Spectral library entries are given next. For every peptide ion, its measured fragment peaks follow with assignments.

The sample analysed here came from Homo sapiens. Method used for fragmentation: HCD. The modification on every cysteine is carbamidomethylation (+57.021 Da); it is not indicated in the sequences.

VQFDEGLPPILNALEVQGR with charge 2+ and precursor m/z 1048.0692
101.071 18 imm(Q)
117.102 32
120.081 44 imm(F)
175.119 40 y1
183.149 32 internal LP-CO
211.108 43 b2-NH3
211.144 36 internal LP
228.134 171 b2
232.140 31 y2
245.076 33 internal DE
259.108 18
263.103 43 internal FD
268.203 16
276.134 23 internal QF
296.196 61
299.173 18 internal LNA
300.154 35 internal EGL
302.098 111 internal DEG
308.196 45 internal LPP
360.198 42 y3
373.147 21
374.133 38 internal FDE-H2O
375.202 16 b3
387.189 19
391.160 40 internal QFD
392.144 26 internal FDE
415.181 44 internal DEGL
421.281 35 internal LPPI
449.166 35 internal FDEG
459.268 70 y4
490.232 19 b4
514.252 23
517.229 17
534.254 32
535.327 23 internal PPILN
542.188 20
558.295 17
560.198 42
562.252 25
588.310 41 y5
605.351 20 y11++
606.362 27 internal PPILNA
653.877 240 y12++
676.290 20 b6
690.308 20
701.394 33 y6
744.359 21
761.383 22 a7
772.438 41 y7
789.373 20 b7
848.486 33
886.473 78 y8
947.559 23
999.557 99 y9
1112.650 25 y10
1209.695 102 y11
1288.729 20 y12-H2O
1289.726 69 y12-NH3
1306.747 999 y12
1419.844 22
1476.853 67 y14
1605.896 19 y15
1720.933 18 y16
1867.980 20 y17
Match probability: 99%

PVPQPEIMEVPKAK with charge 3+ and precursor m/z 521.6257
115.087 216
129.103 95 y1-H2O
136.076 24
147.112 50 y1
159.091 14
169.134 999 a2
197.128 280 b2
198.123 217 internal PQ-CO
199.108 85 internal PE-CO
212.781 16
218.150 114 y2
222.153 51 y4++
226.119 927 internal PQ
226.153 233 internal PK
227.103 170 internal PE
228.133 15
233.095 20 internal ME-CO
260.149 14
261.090 74 internal ME
294.182 17 b3
297.192 57 internal PKA
324.671 79
325.223 14 internal VPK
340.188 129 internal PEI
346.245 21 y3
401.729 45 y7++
422.240 243 b4
425.289 63 y4-H2O
443.298 799 y4
451.219 16
452.153 19
452.213 214 internal PQPE
456.252 62 y12+++
456.919 17
458.266 19 y8++
542.367 204 y5
565.299 173 internal PQPEI
571.320 303 y10++
600.269 63 internal PEIME
626.342 52 y11-H2O++
626.840 56 y11-NH3++
648.332 180 b6
653.401 28 y6-H2O
656.343 44
666.354 26
667.875 17
671.411 283 y6
683.874 87 y12++
696.337 69 internal PQPEIM
699.336 84 internal PEIMEV
733.413 22 y13++
761.422 114 b7
802.450 348 y7
825.380 54
892.458 16 b8
915.533 191 y8
917.526 20
924.456 23
926.535 14
995.531 21
1013.528 16
1021.502 16 b9
1044.581 27 y9
1141.631 706 y10
Match probability: 99%

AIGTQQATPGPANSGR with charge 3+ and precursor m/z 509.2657
101.072 102 imm(Q)
127.088 83 internal PG-CO
129.103 80
136.076 158
141.067 64 internal GT-H2O
141.103 56 internal PA-CO
147.114 49
155.083 161 internal PG
157.134 673 a2
158.093 53 y1-NH3
159.078 50 internal GT
169.098 56 internal PA
175.120 167 y1
183.150 106
185.130 288 b2
187.146 60
193.098 49
195.113 103
202.083 75 internal NS
211.146 79
212.105 53
213.125 61
232.141 58 y2
240.100 66
257.126 59 internal QQ
269.127 68
278.159 47
300.164 45
301.158 423 y6++
319.174 66 y3
329.670 49 y7++
340.164 49 internal GPAN
378.196 488 y8++
403.221 153
415.196 50 internal GTQQ
433.218 215 y4
435.238 87
466.281 46
486.234 54
487.301 69
488.291 52
504.257 187 y5
581.311 45 b6-H2O
587.284 52
599.319 72 b6
600.394 50
601.308 372 y6
641.306 46 y7-NH3
652.347 50 b7-H2O
658.330 465 y7
670.354 67 b7
678.324 188
687.420 86
692.356 52
738.356 57 y8-NH3
753.394 70 b8-H2O
755.383 999 y8
791.436 72
805.437 71
806.434 85
807.363 179
816.457 51
856.431 73 y9
909.464 45 y10-H2O
Match probability: 99%